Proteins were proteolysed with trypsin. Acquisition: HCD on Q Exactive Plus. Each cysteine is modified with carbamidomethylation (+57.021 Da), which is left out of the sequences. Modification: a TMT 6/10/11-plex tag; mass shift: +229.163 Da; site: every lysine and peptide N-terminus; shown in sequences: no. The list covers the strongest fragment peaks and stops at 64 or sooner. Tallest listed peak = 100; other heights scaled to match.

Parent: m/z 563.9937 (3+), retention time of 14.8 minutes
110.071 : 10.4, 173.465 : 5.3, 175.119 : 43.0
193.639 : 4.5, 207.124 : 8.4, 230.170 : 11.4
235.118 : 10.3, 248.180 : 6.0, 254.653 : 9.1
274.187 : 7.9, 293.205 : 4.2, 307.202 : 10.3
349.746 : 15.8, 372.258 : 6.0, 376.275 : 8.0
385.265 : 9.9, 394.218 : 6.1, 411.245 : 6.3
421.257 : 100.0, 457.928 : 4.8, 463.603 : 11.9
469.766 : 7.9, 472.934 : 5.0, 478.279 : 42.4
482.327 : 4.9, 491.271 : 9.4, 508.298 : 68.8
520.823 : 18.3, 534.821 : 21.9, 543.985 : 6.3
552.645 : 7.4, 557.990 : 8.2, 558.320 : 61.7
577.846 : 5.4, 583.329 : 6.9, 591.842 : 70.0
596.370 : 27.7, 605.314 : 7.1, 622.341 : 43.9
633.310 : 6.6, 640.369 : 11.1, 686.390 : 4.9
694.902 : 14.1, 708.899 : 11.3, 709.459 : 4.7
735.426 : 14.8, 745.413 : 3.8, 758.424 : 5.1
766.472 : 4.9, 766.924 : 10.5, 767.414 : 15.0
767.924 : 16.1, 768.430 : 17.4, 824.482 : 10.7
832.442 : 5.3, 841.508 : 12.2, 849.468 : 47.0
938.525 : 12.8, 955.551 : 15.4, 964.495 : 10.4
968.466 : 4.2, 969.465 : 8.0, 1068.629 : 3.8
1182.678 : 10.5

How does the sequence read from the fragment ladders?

Given a precursor m/z of 563.9937 and a charge of 3+, the neutral mass equals 1688.959 Da.

The y ions, taken from the C-terminus, build up from water plus a proton (19.018):
y1 175.119: +156.101 = R
y2 274.187: +99.068 = V
y3 411.245: +137.058 = H
y4 508.298: +97.053 = P
y5 622.341: +114.043 = N
y6 735.426: +113.085 = L/I
y7 849.468: +114.042 = N
y8 964.495: +115.027 = D
Difference between MH+ and the last y ion: 725.47 = residues left unassigned

b-ion ladder, read starting at the N-terminus, from a single proton (1.007):
b 841.508: +840.501 = residues left unassigned
b 955.551: +114.043 = N
b 1068.629: +113.078 = L/I
b 1182.678: +114.049 = N

These steps get as far as [725.47]DNLNPHVR, leaving the gaps open. L stands for leucine or isoleucine, which have the same mass.

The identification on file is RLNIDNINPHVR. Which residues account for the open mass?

(tmt)-RLNI accounts for the 725.47 gap (calc. 725.475).
The peptide's calculated mass is 1688.964 Da.

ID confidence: secure, 99%
Labelled peaks: 110.071 H immonium; 175.119 y1; 193.639 b1^2+; 207.124 int(PH-CO); 230.170 whole tag; 235.118 int(PH); 254.653 y4^2+; 274.187 y2; 307.202 b3^2+; 394.218 y3-NH3; 411.245 y3; 421.257 b5^2+; 469.766 b6-NH3^2+; 478.279 b6^2+; 482.327 b2-NH3; 491.271 y4-NH3; 508.298 y4; 534.821 b7^2+; 557.990 precursor-H2O^3+; 558.320 precursor-NH3^3+; 583.329 b8-NH3^2+; 591.842 b8^2+; 596.370 b3-NH3; 605.314 y5-NH3; 622.341 y5; 640.369 b9^2+; 708.899 b10^2+; 709.459 b4-NH3; 735.426 y6; 758.424 b11^2+; 824.482 b5-NH3; 832.442 y7-NH3; 841.508 b5; 849.468 y7; 938.525 b6-NH3; 955.551 b6; 964.495 y8; 1068.629 b7; 1182.678 b8